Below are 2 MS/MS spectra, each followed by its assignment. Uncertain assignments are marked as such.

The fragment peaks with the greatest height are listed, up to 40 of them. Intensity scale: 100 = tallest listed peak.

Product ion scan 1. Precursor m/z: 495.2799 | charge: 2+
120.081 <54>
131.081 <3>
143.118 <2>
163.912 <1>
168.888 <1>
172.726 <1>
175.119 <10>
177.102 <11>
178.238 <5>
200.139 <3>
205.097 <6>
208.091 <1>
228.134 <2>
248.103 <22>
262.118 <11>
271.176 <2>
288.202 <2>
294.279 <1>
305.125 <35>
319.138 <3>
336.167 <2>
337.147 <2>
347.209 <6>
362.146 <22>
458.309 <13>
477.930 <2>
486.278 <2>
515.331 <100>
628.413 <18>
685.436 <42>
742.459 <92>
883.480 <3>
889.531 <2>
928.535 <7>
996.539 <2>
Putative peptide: (carb)-GFGGIGGLLR
Est. probability: 45%
Lower-ranked matches: (carb)-GFGGIGGILR (confidence 45%)
Precursor neutral mass: 988.545 Da
Peak labels (top candidate): 120.081 = imm F | 175.119 = y1 | 177.102 = int(FG-CO) | 205.097 = int(FG) | 228.134 = int(GGI) | 248.103 = b2 | 262.118 = int(FGG) | 271.176 = y2-NH3 | 288.202 = y2 | 305.125 = b3 | 362.146 = b4 | 458.309 = y4 | 486.278 = precursor-H2O(2+) | 515.331 = y5 | 628.413 = y6 | 685.436 = y7 | 742.459 = y8 | 889.531 = y9

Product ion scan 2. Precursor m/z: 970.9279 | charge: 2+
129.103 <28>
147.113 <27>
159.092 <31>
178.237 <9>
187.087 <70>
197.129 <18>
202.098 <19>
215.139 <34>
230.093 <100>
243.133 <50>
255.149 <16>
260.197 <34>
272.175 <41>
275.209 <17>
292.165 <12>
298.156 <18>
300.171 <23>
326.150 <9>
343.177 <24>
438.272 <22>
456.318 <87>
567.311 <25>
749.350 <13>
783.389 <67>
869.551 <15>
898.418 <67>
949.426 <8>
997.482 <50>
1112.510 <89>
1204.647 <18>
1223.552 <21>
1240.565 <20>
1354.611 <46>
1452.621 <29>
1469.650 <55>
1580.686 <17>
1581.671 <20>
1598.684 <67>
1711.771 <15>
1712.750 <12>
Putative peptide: (carb)-WLEDNQDVDSEEYKK
Est. probability: 45%
Lower-ranked matches: something else (confidence 55%)
Precursor neutral mass: 1939.841 Da
Peak labels: 129.103 = y1-H2O | 147.113 = y1 | 159.092 = imm W | 202.098 = a1 | 215.139 = int(LE-CO) | 230.093 = b1 | 243.133 = int(LE) | 275.209 = y2 | 292.165 = int(YK) | 343.177 = b2 | 438.272 = y3 | 567.311 = y4 | 783.389 = y6 | 898.418 = y7 | 997.482 = y8 | 1112.510 = y9 | 1223.552 = y10-NH3 | 1240.565 = y10 | 1354.611 = y11 | 1452.621 = y12-NH3 | 1469.650 = y12 | 1580.686 = y13-H2O | 1581.671 = y13-NH3 | 1598.684 = y13 | 1711.771 = y14

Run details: The study's record names Spodoptera frugiperda and Trichoplusia ni. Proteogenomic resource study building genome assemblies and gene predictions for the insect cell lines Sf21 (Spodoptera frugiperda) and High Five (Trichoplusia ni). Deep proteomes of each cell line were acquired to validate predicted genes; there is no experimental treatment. The digest was prepared with trypsin. Fragment m/z values are singly charged equivalents where a charge could be assigned, and as recorded otherwise.